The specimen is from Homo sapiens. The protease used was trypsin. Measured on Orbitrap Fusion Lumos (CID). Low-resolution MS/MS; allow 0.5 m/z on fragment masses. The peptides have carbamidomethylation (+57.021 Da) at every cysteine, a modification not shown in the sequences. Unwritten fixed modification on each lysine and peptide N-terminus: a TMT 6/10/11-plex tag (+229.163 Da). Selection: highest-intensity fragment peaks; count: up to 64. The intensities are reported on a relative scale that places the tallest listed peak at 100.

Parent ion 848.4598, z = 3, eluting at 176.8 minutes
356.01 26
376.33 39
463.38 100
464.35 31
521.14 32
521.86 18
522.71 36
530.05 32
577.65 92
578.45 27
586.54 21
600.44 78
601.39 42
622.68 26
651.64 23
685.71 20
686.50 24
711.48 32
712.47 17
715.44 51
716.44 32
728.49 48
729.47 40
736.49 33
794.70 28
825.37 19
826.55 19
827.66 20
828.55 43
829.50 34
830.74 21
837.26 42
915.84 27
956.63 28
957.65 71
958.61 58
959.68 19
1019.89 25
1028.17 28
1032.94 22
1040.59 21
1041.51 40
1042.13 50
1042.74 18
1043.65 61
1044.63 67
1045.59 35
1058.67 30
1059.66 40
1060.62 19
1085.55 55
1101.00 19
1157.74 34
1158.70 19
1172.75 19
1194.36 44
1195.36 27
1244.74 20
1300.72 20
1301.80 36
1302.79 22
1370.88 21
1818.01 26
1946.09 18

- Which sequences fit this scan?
  AGIEDIETLESLSLDQHSK
Match confidence: 0.99

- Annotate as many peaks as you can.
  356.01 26 ?
376.33 39 y1
463.38 100 y2
464.35 31 y2 isotope
521.14 32 ?
521.86 18 ?
522.71 36 ?
530.05 32 y12 3+ or b8 2+
577.65 92 b9-H2O 2+
578.45 27 ?
586.54 21 b9 2+
600.44 78 y3 or b4
601.39 42 ?
622.68 26 y9 2+
651.64 23 ?
685.71 20 b11-H2O 2+ or y16-H2O 3+
686.50 24 ?
711.48 32 y4-NH3
712.47 17 y4-NH3 isotope
715.44 51 b5
716.44 32 ?
728.49 48 y4
729.47 40 ?
736.49 33 ?
794.70 28 b13 2+
825.37 19 ?
826.55 19 ?
827.66 20 ?
828.55 43 b6
829.50 34 ?
830.74 21 ?
837.26 42 ?
915.84 27 ?
956.63 28 y6
957.65 71 b7
958.61 58 ?
959.68 19 ?
1019.89 25 ?
1028.17 28 y16-H2O 2+
1032.94 22 ?
1040.59 21 b8-H2O
1041.51 40 b17 2+
1042.13 50 ?
1042.74 18 ?
1043.65 61 y7
1044.63 67 ?
1045.59 35 ?
1058.67 30 b8
1059.66 40 ?
1060.62 19 ?
1085.55 55 ?
1101.00 19 ?
1157.74 34 ?
1158.70 19 ?
1172.75 19 ?
1194.36 44 ?
1195.36 27 ?
1244.74 20 ?
1300.72 20 b10
1301.80 36 ?
1302.79 22 ?
1370.88 21 ?
1818.01 26 ?
1946.09 18 ?

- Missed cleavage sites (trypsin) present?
  No site was missed.

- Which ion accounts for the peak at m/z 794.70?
  That's b13 2+ at m/z 794.70, in other words the first 13 residues (AGIEDIETLESLS), charge 2+.